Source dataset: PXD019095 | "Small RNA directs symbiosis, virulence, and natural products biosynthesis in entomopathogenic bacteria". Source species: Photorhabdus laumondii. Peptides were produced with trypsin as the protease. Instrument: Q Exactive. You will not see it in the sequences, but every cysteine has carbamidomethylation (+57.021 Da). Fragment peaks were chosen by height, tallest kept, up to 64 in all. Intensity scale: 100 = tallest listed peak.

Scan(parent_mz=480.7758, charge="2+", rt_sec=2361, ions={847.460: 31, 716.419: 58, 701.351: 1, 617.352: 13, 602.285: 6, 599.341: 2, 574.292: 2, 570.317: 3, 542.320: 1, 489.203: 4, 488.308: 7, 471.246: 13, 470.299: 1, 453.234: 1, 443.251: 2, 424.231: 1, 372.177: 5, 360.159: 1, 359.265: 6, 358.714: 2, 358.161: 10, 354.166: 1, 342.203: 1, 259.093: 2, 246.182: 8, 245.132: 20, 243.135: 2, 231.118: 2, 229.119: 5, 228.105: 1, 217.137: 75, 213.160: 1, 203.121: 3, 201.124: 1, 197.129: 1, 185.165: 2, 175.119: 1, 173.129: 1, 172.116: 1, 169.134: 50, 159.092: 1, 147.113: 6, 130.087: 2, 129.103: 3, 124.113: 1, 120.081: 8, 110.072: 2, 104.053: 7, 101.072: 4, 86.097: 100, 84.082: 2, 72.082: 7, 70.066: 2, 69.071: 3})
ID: IMVEELVK (very high, 99%)
Calculated mass: 959.5362 Da
Intensity explained: 83%
Bond coverage: 7 of 7
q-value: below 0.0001
Source protein: Xaa-Pro aminopeptidase (pepP, A0A6L9JKS7)
Taxon: Photorhabdus laumondii
Order not shown by the fragments: none
Peak assignments: imm. V = 72.082 | imm. K-NH3 = 84.082 | imm. L/I = 86.097 | imm. M = 104.053 | y1-H2O+ = 129.103 | y1-NH3+ = 130.087 | y1+ = 147.113 | int. LV-CO = 185.165 | int. VE-CO = 201.124 | int. MV-CO = 203.121 | int. LV = 213.160 | a2+ = 217.137 | int. VE = 229.119 | int. MV = 231.118 | int. EL = 243.135 | b2+ = 245.132 | y2+ = 246.182 | int. EE = 259.093 | int. ELV = 342.203 | int. EEL-H2O = 354.166 | int. VEE = 358.161 | y6++ = 358.714 | y3+ = 359.265 | int. MVE = 360.159 | int. EEL = 372.177 | y7++ = 424.231 | y4-H2O+ = 470.299 | int. VEEL = 471.246 | y4+ = 488.308 | int. MVEE = 489.203 | a5+ = 574.292 | y5-H2O+ = 599.341 | b5+ = 602.285 | y5+ = 617.352 | y6+ = 716.419 | y7+ = 847.460